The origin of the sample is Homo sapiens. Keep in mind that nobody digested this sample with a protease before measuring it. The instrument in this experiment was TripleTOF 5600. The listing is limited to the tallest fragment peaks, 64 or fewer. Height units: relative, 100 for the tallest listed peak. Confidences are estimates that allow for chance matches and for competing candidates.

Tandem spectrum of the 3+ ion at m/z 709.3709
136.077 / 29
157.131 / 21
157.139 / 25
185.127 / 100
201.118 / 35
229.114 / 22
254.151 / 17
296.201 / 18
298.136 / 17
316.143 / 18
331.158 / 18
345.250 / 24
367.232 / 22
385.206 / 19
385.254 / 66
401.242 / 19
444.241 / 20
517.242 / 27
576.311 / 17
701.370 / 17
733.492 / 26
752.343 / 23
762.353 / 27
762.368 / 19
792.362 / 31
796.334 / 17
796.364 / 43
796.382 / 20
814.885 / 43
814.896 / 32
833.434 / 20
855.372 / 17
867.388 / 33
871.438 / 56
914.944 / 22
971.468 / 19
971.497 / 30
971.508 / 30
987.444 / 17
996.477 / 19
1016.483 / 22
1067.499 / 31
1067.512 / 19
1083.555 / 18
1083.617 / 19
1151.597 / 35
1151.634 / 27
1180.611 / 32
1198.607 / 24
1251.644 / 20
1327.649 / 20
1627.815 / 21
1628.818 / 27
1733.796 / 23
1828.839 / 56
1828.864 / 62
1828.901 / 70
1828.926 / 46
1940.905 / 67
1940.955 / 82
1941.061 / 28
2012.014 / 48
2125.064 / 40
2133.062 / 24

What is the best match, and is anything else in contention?
  IALSIDSVEDHLAWSKDIN: 99%

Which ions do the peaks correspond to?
[(157.13, "a2"), (185.13, "b2"), (229.11, "y2-NH3"), (367.23, "b4-H2O"), (385.25, "b4"), (517.24, "internal-WSKD"), (576.31, "y5"), (762.37, "y6"), (814.89, "y14++"), (833.43, "y7"), (871.44, "y15++"), (914.94, "y16++"), (971.47, "y17++"), (1083.56, "y9"), (1180.61, "b11"), (1198.61, "y10"), (1327.65, "y11"), (1628.82, "y14"), (1828.86, "y16")]

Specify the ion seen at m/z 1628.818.
m/z 1628.818: y14, the last 14 residues (DSVEDHLAWSKDIN), charge 1+.

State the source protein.
Peroxiredoxin-6 (PRDX6, P30041), residues 69 to 87.

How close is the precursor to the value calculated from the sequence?
The theoretical m/z is 709.3637, which gives an error of +10.2 ppm.